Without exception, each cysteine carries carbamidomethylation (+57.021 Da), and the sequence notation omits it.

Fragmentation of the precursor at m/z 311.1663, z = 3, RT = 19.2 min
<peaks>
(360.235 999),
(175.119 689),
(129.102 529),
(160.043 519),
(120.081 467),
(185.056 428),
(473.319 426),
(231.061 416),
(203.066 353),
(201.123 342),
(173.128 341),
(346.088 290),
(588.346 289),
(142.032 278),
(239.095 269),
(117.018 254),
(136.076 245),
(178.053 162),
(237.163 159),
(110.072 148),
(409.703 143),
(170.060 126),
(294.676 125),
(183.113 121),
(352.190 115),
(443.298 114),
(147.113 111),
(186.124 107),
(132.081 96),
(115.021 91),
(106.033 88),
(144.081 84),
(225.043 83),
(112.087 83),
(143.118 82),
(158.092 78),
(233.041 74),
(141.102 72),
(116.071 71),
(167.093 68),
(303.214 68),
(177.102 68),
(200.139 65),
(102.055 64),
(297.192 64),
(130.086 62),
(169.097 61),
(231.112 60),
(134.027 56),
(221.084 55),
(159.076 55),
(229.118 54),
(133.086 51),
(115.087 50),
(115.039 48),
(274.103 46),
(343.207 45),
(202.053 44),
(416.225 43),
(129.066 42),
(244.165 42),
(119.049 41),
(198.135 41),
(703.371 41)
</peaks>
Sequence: LDDDIGKR, 99%
PTMs: none
Theoretical neutral mass: 930.4771 Da
Mass error: +0.0 ppm
Explained intensity: 37%
Cleavages seen: 7 of 7
Observed mass: 930.477 Da
Residues the ladder does not order: none
Peak identities:
<peaks>
(360.235 999) y3,
(175.119 689) y1,
(129.102 529) ?,
(160.043 519) ?,
(120.081 467) ?,
(185.056 428) ?,
(473.319 426) y4,
(231.061 416) ?,
(203.066 353) ?,
(201.123 342) a2,
(173.128 341) ?,
(346.088 290) internal DDD,
(588.346 289) y5,
(142.032 278) ?,
(239.095 269) ?,
(117.018 254) ?,
(136.076 245) ?,
(178.053 162) ?,
(237.163 159) y4++,
(110.072 148) ?,
(409.703 143) y7++,
(170.060 126) ?,
(294.676 125) y5++,
(183.113 121) ?,
(352.190 115) y6++,
(443.298 114) ?,
(147.113 111) ?,
(186.124 107) ?,
(132.081 96) ?,
(115.021 91) ?,
(106.033 88) ?,
(144.081 84) ?,
(225.043 83) ?,
(112.087 83) imm. R-NH3,
(143.118 82) ?,
(158.092 78) y1-NH3,
(233.041 74) ?,
(141.102 72) ?,
(116.071 71) ?,
(167.093 68) ?,
(303.214 68) y2,
(177.102 68) ?,
(200.139 65) ?,
(102.055 64) ?,
(297.192 64) ?,
(130.086 62) ?,
(169.097 61) ?,
(231.112 60) ?,
(134.027 56) ?,
(221.084 55) ?,
(159.076 55) ?,
(229.118 54) b2,
(133.086 51) ?,
(115.087 50) ?,
(115.039 48) ?,
(274.103 46) ?,
(343.207 45) y3-NH3,
(202.053 44) ?,
(416.225 43) ?,
(129.066 42) ?,
(244.165 42) ?,
(119.049 41) ?,
(198.135 41) ?,
(703.371 41) y6
</peaks>

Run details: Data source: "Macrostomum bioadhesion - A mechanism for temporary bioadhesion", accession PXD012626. Material from Macrostomum lignano was analysed. Proteolytic enzyme: trypsin. MS instrument: Q Exactive | fragmentation: HCD.